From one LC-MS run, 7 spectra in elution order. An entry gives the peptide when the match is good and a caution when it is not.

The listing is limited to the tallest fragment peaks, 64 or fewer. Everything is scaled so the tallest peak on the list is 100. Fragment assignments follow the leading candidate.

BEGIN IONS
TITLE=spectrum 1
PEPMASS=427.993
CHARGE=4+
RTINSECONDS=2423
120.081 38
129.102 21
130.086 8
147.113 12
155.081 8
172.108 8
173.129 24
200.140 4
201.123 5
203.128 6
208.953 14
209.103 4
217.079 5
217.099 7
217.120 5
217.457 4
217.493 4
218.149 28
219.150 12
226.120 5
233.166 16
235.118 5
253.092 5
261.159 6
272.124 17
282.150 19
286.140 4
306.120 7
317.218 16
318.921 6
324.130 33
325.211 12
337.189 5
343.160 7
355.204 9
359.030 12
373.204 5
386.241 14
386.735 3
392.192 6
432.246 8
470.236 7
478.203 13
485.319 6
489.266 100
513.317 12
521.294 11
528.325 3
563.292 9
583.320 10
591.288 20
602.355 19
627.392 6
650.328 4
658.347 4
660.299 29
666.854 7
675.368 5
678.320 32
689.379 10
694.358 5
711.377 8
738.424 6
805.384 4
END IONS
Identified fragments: 147.11 y1, 218.15 y2, 355.20 y3, 470.24 y4, 583.32 y5, 711.38 y6, 675.37 y12 2+, 261.16 b2, 129.10 y1-H2O, 130.09 y1-NH3, 200.14 y2-H2O, 201.12 y2-NH3, 694.36 y6-NH3, 666.85 y12-NH3 2+, 233.17 a2, 120.08 imm. F
Proposed sequence: LFVIRGSPQQIDHAK
Estimated probability: 0.99
PTMs: none | Molecular formula: C77H125N23O21 | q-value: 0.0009 | Neutral mass: 1707.943 Da | Stretches of unproven order: L1-F2, I4-Q9
Likely co-fragmented peptide: GEHPGLSIGDVAK, charge 3, m/z 427.23; its peaks: 317.22 y3, 324.13 b3, 432.25 y4, 478.20 b5, 489.27 y5, 591.29 b6, 678.32 b7, 689.38 y7

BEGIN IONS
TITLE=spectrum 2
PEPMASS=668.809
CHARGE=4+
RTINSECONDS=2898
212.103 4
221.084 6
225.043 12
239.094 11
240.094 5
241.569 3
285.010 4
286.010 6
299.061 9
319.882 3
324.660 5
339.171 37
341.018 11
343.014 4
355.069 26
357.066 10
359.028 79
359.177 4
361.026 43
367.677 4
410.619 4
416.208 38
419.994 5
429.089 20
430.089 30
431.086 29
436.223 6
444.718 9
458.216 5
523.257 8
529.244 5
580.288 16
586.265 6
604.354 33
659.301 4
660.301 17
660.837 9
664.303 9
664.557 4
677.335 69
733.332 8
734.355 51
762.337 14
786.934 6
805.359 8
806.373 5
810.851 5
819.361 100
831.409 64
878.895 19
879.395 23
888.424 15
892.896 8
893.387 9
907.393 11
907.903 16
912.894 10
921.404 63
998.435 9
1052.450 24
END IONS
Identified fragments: 436.22 y3, 523.26 y4, 580.29 y5, 677.34 y6, 339.17 y6 2+, 734.36 y7, 367.68 y7 2+, 831.41 y8, 416.21 y8 2+, 888.42 y9, 444.72 y9 2+, 529.24 b6, 733.33 b8, 1052.45 b11, 762.34 b17 2+, 819.36 b18 2+, 892.90 b19 2+, 921.40 b20 2+, 998.44 b22 2+, 660.30 y6-NH3, 810.85 b18-NH3 2+, 912.89 b20-NH3 2+, 664.30 prec-H2O 4+, 664.56 prec-NH3 4+, 212.10 int GPG
Proposed sequence: SGRGGNFGFGDSRGGGGNFGPGPGSNFR
Estimated probability: 0.90
PTMs: none | Molecular formula: C113H162N40O37 | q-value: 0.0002 | Neutral mass: 2671.207 Da | Stretches of unproven order: S1-N6, F7-G8, F9-D11, S12-G17, N26-R28

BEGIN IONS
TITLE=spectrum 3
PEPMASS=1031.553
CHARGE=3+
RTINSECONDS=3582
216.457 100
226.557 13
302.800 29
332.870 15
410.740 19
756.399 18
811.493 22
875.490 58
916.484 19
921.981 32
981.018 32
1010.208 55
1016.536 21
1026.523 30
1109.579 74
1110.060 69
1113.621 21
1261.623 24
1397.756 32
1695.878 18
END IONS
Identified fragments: 875.49 y8, 1261.62 y12, 756.40 y14 2+, 1695.88 y16, 1113.62 b10, 1397.76 b13, 916.48 b17 2+, 981.02 b18 2+, 1016.54 b19 2+, 1109.58 b21 2+, 811.49 y8-CH4SO, 1010.21 prec-CH4SO 3+
Proposed sequence: VTDRNITLSLVANPSHLEAADPVVM[Oxidation]GKTK
Estimated probability: 0.90
PTMs: oxidation on M25 | Molecular formula: C133H226N38O44S | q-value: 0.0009 | Neutral mass: 3091.637 Da | Stretches of unproven order: V1-L10, V11-N13, P14-S15, H16-L17, A20-D21, P22-K29

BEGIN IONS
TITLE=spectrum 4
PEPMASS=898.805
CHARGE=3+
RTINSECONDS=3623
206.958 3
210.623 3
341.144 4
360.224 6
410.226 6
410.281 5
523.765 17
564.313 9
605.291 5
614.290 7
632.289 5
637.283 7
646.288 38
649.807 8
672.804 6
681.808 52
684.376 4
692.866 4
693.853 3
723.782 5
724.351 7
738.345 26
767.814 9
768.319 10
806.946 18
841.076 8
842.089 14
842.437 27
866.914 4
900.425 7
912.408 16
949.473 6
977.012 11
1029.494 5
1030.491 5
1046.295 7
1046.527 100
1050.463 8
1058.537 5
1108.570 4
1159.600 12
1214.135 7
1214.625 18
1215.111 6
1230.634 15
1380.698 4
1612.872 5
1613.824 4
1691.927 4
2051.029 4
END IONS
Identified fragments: 360.22 y3, 1612.87 y14, 806.95 y14 2+, 977.01 y17 2+, 1058.54 y18 2+, 1214.14 y21 2+, 949.47 b9-H2O, 1159.60 b21-NH3 2+
Proposed sequence: LGPPDVYPQDPKQKEDELTALNVK
Estimated probability: 0.60
Neutral mass: 2693.393 Da

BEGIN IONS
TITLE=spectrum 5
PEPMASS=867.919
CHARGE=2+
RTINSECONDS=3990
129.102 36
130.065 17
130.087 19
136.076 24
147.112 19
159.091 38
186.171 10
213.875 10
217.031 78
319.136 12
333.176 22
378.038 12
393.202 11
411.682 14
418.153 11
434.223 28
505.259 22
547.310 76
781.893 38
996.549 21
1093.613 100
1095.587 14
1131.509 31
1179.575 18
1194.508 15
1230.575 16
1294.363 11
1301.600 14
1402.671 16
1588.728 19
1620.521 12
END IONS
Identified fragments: 147.11 y1, 333.18 y3, 434.22 y4, 505.26 y5, 781.89 y13 2+, 1131.51 b9, 1230.58 b10, 1301.60 b11, 1402.67 b12, 1588.73 b14, 129.10 y1-H2O, 130.09 y1-NH3, 136.08 imm. Y
Proposed sequence: GDYYRYLAEVATGEK
Estimated probability: 0.90
PTMs: none | Molecular formula: C78H115N19O26 | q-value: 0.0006 | Neutral mass: 1733.823 Da | Stretches of unproven order: G1-D2, Y3-E9, G13-E14

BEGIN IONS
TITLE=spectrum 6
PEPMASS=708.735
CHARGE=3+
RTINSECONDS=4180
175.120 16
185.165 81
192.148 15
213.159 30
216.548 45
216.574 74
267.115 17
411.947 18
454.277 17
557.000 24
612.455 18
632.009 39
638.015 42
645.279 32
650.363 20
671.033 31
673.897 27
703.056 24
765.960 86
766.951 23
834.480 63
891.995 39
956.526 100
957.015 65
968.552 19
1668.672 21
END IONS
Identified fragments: 175.12 y1, 650.36 y5, 673.90 y11 2+, 765.96 y13 2+, 834.48 y14 2+, 892.00 y15 2+, 956.53 y16 2+, 638.02 y16 3+, 213.16 b2, 185.17 a2, 703.06 prec-NH3 3+
Proposed sequence: LVEDHLAVQSLIRAYQIR
Estimated probability: 0.90
PTMs: none | Molecular formula: C95H158N28O27 | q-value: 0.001 | Neutral mass: 2123.183 Da | Stretches of unproven order: L1-V2, L6-A7, V8-R13, A14-I17

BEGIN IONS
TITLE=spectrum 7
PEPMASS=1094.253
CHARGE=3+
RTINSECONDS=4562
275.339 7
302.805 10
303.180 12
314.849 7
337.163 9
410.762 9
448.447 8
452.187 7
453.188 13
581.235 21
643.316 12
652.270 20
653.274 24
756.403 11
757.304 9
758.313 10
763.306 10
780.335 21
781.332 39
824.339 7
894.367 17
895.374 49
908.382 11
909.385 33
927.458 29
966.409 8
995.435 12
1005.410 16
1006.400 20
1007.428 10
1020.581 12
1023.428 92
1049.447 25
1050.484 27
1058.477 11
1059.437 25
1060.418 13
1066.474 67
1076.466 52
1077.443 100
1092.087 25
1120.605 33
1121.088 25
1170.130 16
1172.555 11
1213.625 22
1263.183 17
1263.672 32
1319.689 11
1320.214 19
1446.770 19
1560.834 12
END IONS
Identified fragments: 1020.58 y10, 1446.77 y14, 1560.83 y15, 1092.09 y21 2+, 1120.61 y22 2+, 1170.13 y23 2+, 1213.63 y24 2+, 1263.18 y25 2+, 643.32 b6, 756.40 b7
Proposed sequence: WAQSGLIVSVGPPVESINPETVSGLSTGDKKK
Estimated probability: 0.90
PTMs: none | Molecular formula: C145H238N38O48 | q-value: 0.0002 | Neutral mass: 3279.737 Da | Stretches of unproven order: W1-L6, P12-I17, P19-V22, S23-K32

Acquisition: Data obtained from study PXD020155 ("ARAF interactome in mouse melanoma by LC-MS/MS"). Organism: Mus musculus. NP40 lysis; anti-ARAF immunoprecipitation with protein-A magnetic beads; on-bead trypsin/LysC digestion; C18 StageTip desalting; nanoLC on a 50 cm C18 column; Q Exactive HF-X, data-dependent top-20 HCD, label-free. The sample: strain: NRAS-mutated mouse melanoma cells; material: cultured melanoma cells; medium: HAM F-12 with 10% fetal bovine serum; extract: anti-ARAF immunoprecipitation, on-bead tryptic digest. Enzymatic digestion was performed using trypsin. Instrument: Q Exactive HF-X (fragmentation by HCD).